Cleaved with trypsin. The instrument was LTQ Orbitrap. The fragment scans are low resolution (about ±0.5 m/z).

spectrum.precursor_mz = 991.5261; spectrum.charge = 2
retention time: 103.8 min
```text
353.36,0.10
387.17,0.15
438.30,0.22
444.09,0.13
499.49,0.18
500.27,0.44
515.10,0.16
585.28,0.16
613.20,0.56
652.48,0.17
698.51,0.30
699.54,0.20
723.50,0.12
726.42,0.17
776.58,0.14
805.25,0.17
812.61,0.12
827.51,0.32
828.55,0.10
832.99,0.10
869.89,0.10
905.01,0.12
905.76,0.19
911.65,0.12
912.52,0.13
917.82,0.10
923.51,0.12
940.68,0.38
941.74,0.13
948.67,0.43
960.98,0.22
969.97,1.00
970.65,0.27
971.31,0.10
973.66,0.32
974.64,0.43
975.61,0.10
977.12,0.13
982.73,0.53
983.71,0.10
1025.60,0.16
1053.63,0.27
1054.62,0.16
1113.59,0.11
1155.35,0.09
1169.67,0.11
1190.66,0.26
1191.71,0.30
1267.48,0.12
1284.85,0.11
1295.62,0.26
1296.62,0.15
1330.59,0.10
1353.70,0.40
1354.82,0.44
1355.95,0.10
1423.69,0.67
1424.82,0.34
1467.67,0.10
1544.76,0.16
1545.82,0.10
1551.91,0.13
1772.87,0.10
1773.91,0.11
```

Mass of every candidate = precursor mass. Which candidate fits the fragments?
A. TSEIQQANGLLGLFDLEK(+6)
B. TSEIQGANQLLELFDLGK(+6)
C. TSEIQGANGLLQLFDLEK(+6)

TSEIQGANQLLELFDLGK(+6), choice B.

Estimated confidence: high, 99%
Annotation:
mz,ion
438.30,y4
585.28,y5
698.51,y6
776.58,y14++
827.51,y7
828.55,y7 isotope
832.99,y15++
912.52,b9-NH3
923.51,y8-NH3
940.68,y8
941.74,y8 isotope
982.73,prec-H2O++
1025.60,b10-NH3
1053.63,y9
1054.62,y9 isotope
1284.85,b12
1295.62,y11
1296.62,y11 isotope
1423.69,y13
1424.82,y13 isotope
1544.76,b14
1545.82,b14 isotope
1551.91,y14
1772.87,b16
1773.91,b16 isotope